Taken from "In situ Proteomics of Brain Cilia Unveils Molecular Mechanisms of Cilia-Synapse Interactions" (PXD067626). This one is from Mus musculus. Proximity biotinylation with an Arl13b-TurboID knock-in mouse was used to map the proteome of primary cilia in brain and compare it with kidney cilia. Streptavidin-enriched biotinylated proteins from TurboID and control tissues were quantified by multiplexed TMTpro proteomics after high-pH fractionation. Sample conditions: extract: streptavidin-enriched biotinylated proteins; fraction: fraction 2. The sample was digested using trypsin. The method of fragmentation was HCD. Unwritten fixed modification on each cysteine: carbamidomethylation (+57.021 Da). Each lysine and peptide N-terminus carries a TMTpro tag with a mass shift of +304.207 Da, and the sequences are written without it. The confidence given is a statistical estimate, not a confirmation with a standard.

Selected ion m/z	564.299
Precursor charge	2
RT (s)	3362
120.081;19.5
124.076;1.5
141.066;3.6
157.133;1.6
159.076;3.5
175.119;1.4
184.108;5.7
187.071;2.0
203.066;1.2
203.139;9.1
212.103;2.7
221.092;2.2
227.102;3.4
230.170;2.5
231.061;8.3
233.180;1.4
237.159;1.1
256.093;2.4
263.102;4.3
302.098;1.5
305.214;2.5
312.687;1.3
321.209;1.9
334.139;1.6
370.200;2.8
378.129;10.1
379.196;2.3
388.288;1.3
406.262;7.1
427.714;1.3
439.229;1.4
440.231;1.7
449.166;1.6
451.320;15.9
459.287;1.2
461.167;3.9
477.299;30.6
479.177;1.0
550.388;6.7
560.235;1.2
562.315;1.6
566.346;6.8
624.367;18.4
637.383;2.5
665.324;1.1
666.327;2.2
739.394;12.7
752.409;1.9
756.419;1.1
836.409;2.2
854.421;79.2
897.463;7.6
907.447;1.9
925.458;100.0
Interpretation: TAFDDAIA (confidence 0.99)
Formula: C44[13C]7H79N9[15N]2O17 | Monoisotopic mass: 1126.5831 Da | Intensity explained: 78% | Bond coverage: 6 of 7 | From protein: 14-3-3 protein gamma (Ywhag, P61982) | Position in protein: 199-206 | Species: Mus musculus | Precursor neutral mass: 1126.583 Da
Peak assignments: 203.139: y2 +IA | 406.262: b1 +T | 477.299: b2 +A | 624.367: b3 +F | 739.394: b4 +D | 854.421: b5 +D | 925.458: b6 +A | 459.287: b2-H2O | 836.409: b5-H2O | 907.447: b6-H2O | 897.463: a6 | 159.076: internal-DA-CO | 187.071: internal-DA | 203.066: internal-DD-CO | 231.061: internal-DD | 263.102: internal-FD | 302.098: internal-DDA | 334.139: internal-AFD | 378.129: internal-FDD | 449.166: internal-AFDD | 120.081: immonium F | 305.214: whole tag